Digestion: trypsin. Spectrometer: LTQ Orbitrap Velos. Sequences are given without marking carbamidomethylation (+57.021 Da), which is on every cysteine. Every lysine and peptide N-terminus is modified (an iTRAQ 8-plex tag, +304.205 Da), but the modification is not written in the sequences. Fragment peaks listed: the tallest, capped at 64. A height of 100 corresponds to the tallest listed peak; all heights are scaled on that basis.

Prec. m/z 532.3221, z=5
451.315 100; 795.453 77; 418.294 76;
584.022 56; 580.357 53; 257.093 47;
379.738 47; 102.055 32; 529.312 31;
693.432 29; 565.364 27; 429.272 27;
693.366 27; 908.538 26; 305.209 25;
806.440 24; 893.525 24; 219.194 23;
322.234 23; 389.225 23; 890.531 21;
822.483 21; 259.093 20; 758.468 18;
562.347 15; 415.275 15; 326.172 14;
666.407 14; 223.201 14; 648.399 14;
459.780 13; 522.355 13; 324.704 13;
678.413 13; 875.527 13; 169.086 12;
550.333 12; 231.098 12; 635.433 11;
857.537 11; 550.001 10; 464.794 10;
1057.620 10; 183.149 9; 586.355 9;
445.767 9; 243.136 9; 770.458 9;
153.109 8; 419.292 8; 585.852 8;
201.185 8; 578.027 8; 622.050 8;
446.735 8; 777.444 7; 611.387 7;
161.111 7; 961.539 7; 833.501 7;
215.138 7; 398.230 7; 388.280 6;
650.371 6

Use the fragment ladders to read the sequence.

At charge 5+, a precursor m/z of 532.3221 gives a neutral mass of 2656.574 Da.

With water plus a proton (19.018) as the starting point, the y ladder from the C-terminus reads:
y1 451.315: +432.297 = K(+304.21)
y2 580.357: +129.042 = E
y3 693.432: +113.075 = L/I
y4 822.483: +129.051 = E
y5 893.525: +71.042 = A
Subtract the last y ion from the whole peptide (MH+): 1764.06 = a stretch of undetermined residues

Reading from the N-terminal end, the b series starts at a proton (1.007):
b1 418.294: +417.287 = L/I with the terminal +304.21
b2 565.364: +147.070 = F
b3 666.407: +101.043 = T
b4 795.453: +129.046 = E
b5 908.538: +113.085 = L/I

Across the two ladders, b 908.538 to the complement of y 893.525: 856.53 = a stretch of undetermined residues

These steps get as far as LFTEL<856.53>AELEK, leaving the gaps open. L stands for leucine or isoleucine, which have the same mass.

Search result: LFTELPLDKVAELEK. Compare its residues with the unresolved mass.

The gap of 856.53 is PLDK[iTRAQ8plex]V, calculated 856.533.
Peptide mass: 2656.582 Da (calculated).

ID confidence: 99%
Identified fragments: y1 451.32, b4 795.45, b1 418.29, y10(3+) 584.02, y2 580.36, immonium E 102.06, y3 693.43, b2 565.36, b5 908.54, cleaved tag 305.21, y5 893.53, b5-H2O 890.53, y4 822.48, internal-PLDK 758.47, y2-H2O 562.35, internal-PLD 326.17, b3 666.41, b3-H2O 648.40, y10(2+) 875.53, internal-TE 231.10, internal-PLDKV 857.54, y8(2+) 770.46, b4-H2O 777.44, b9(2+) 833.50